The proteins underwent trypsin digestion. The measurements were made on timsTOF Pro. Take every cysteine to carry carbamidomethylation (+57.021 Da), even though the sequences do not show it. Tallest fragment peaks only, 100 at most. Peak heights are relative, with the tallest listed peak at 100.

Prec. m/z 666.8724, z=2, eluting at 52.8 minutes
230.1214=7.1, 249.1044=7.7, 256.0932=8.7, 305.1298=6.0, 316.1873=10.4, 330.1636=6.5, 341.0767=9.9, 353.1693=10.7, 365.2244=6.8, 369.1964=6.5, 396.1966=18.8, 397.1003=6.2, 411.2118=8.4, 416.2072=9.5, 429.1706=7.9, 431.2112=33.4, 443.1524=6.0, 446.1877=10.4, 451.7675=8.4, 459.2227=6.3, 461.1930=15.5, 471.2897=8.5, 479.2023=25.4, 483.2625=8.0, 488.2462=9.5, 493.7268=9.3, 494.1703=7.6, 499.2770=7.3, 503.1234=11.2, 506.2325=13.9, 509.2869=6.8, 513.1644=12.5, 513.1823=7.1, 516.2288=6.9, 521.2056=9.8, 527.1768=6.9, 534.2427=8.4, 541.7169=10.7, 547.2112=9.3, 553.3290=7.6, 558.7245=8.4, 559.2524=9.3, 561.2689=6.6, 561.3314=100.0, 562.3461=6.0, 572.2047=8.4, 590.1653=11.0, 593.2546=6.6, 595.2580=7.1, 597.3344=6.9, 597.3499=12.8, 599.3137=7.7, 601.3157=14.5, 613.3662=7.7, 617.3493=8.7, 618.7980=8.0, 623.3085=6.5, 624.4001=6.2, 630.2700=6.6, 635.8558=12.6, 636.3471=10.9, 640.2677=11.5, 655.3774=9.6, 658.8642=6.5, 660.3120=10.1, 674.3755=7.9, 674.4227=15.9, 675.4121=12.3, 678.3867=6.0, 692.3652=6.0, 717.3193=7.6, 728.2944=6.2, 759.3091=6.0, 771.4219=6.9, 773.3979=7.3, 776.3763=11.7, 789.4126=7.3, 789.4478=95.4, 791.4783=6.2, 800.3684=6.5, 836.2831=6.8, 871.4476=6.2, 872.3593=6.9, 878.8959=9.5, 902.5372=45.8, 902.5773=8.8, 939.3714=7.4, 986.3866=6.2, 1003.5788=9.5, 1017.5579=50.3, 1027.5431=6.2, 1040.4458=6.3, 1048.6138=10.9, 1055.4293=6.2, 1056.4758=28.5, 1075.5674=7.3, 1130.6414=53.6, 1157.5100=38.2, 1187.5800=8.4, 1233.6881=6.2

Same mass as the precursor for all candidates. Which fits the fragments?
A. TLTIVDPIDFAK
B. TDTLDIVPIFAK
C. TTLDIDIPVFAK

C fits best.

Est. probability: 99%
Fragment annotation: [(316.1873, "b3"), (330.1636, "internal TLD"), (365.2244, "y3"), (431.2112, "b4"), (451.7675, "y8^2"), (509.2869, "y9^2"), (561.3314, "y5"), (674.4227, "y6"), (789.4478, "y7"), (902.5372, "y8"), (1017.5579, "y9"), (1130.6414, "y10")]